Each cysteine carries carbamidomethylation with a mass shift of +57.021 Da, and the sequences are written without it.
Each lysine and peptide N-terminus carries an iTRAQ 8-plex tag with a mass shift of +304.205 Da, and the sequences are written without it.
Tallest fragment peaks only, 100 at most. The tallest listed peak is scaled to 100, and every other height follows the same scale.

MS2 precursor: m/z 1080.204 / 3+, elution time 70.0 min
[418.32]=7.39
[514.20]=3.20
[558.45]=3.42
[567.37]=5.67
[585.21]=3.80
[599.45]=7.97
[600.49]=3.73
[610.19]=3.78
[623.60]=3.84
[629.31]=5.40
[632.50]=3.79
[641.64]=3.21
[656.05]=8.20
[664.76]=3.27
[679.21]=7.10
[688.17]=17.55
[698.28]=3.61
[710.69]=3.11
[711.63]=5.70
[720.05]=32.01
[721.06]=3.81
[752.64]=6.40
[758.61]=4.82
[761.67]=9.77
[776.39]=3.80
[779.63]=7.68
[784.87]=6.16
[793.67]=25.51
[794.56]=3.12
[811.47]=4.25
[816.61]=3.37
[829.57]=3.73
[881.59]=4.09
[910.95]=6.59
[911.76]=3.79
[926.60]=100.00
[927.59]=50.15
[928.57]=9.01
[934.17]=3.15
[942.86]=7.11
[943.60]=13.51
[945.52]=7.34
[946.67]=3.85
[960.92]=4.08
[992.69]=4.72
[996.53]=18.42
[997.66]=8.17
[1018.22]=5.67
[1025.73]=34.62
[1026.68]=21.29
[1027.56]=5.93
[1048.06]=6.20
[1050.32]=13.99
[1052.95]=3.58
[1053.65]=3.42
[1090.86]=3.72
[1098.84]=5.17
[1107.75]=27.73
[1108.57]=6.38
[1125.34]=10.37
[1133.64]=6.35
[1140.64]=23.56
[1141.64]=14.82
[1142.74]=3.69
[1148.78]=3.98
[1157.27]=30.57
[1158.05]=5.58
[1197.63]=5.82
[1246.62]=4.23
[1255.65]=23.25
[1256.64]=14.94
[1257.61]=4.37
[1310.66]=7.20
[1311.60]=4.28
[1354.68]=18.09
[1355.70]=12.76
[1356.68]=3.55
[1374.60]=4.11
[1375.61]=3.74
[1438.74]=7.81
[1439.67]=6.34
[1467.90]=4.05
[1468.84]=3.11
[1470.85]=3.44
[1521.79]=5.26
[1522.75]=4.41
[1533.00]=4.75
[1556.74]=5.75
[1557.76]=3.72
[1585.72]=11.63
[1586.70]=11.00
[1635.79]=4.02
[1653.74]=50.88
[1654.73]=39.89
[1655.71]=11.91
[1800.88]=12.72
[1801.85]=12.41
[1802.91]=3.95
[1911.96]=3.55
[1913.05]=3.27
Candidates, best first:
  IM(ox)NHEDHLQFPSDVDDVPASAQALIR (prob. 0.99)
Mods: oxidation on M2
Formula: C133[13C]7H220N39[15N]O46S
Bond coverage: 13 of 25
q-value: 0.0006
Precursor neutral mass: 3237.590 Da
Order not shown by the fragments: M2-E5, D6-H7, S12-D13, A19-R26
Fragment assignments:
418.32: b1
656.05: b8++
720.05: b9++
793.67: b10++
811.47: y8-H2O
829.57: y8
926.60: y9
927.59: y9 iso1
942.86: b13++
945.52: b5
946.67: b5 iso1
992.69: b14++
1025.73: y10
1026.68: y10 iso1
1050.32: b15++
1107.75: b16++
1140.64: y11
1141.64: y11 iso1
1157.27: b17++
1197.63: b7
1255.65: y12
1256.64: y12 iso1
1310.66: b8
1311.60: b8 iso1
1354.68: y13
1355.70: y13 iso1
1438.74: b9
1439.67: b9 iso1
1556.74: y15
1585.72: b10
1586.70: b10 iso1
1635.79: y16-H2O
1653.74: y16
1654.73: y16 iso1
1800.88: y17
1801.85: y17 iso1
1911.96: y18-NH3
1913.05: y18-NH3 iso1

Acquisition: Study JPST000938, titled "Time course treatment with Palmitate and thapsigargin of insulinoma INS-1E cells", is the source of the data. Organism(s): Rattus rattus. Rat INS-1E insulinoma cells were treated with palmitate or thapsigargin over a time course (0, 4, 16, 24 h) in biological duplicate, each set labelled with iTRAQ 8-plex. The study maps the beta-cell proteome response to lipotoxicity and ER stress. The peptides come from proteins digested with trypsin. Measured on LTQ Orbitrap Velos (CID). MS2 resolution: low (0.5 m/z tolerance).